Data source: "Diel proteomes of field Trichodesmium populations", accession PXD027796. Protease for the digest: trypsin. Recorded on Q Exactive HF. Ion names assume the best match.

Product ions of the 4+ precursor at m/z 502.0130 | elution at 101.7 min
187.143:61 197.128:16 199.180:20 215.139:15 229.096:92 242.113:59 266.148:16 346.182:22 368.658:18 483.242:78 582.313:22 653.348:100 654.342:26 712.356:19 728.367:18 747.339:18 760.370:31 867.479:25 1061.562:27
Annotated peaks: {"int. TI-CO": 187.14, "int. TI-H2O": 197.13, "int. TI": 215.14, "b3-H2O": 242.11, "y3": 346.18, "y4": 483.24, "y5": 582.31, "y6": 653.35, "y12(2+)": 654.34, "b14(2+)": 712.36, "y14(2+)": 760.37, "y8": 867.48, "y10": 1061.56}
First choice: ASTIIPDM[Oxidation]VGHTIAVHNGR
Conf.: 90%
Calculated mass: 2004.0211 Da
Mass error: +0.9 ppm
Bond coverage: 8 of 18
Measured neutral mass: 2004.023 Da